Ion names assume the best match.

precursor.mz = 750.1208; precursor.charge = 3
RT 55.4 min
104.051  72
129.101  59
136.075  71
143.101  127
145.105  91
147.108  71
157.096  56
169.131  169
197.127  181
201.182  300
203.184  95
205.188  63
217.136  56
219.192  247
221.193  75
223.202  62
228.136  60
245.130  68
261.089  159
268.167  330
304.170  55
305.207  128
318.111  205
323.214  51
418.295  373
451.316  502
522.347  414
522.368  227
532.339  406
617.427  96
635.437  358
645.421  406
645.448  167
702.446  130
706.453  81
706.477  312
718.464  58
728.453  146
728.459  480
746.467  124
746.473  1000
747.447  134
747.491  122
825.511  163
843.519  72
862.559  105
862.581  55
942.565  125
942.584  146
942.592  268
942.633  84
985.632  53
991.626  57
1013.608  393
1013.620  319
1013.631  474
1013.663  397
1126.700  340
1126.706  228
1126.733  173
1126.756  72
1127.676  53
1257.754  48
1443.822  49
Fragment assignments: y1 451.316, y2 522.347, y3 635.437, y4 706.477, y6 862.559, y7 991.626, b1 418.295, b2 532.339, b3 645.421, b4 746.473, b5 843.519, b6 942.592, b7 1013.631, b8 1126.706, b9 1257.754, b11 1443.822, b4-18 728.459, b5-18 825.511, a3 617.427, a7 985.632, GV-28 internal 129.101, GV internal 157.096, PV internal 197.127, LM-28 internal 217.136, NL internal 228.136, LM internal 245.130, ME internal 261.089, PVA internal 268.167, MEG internal 318.111, imm. M 104.051
Peptide call: (itraq8)-INLTPVALMEGVALAK(itraq8)
Probability: 99%
Formula: C88[13C]14H178N24[15N]2O27S | Error: -3.6 ppm | Cleavages seen: 15 of 15 | Observed mass: 2247.341 Da | Order not shown by the fragments: none

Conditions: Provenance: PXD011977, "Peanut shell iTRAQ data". This one is from Arachis hypogaea. Conditions of this sample: run type: fraction series; material: shell; extract: high-pH reversed-phase peptide fraction; itraq channels: mixed treatment conditions. Digestion enzyme: trypsin. Recorded on TripleTOF 5600.